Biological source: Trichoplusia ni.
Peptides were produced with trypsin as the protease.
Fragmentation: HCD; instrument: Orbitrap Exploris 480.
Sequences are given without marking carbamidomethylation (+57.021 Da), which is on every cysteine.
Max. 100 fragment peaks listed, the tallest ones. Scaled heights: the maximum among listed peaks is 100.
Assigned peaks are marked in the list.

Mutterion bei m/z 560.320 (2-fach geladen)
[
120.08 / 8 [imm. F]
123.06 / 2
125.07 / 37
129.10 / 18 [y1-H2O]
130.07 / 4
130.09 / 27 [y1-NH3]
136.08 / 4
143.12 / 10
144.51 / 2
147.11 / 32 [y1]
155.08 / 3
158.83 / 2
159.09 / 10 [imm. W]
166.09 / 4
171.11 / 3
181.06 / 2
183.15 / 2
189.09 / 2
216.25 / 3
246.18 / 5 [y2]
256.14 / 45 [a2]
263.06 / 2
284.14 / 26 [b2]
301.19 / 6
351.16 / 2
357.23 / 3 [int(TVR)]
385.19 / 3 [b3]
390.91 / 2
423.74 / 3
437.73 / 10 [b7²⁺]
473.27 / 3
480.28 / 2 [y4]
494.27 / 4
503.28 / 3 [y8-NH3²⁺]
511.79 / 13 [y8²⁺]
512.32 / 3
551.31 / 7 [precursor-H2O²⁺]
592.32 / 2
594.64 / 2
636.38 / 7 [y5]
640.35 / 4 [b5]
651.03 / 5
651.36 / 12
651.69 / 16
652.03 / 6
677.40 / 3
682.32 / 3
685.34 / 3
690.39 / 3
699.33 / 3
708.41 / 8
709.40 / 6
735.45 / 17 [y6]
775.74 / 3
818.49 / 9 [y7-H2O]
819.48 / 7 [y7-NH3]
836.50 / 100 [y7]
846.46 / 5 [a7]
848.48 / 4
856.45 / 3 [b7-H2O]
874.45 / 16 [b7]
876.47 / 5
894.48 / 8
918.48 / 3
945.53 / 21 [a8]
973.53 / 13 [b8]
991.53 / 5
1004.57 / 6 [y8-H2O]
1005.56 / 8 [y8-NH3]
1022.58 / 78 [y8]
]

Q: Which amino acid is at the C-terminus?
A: It is lysine (K).

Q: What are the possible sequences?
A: PWTVRFSVK
Assignment confidence: 99%

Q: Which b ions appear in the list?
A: b2, b3, b5, b7 and b8.

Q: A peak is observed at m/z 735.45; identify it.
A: The annotation at m/z 735.45 is y6, which stands for the last 6 residues (VRFSVK), charge 1+.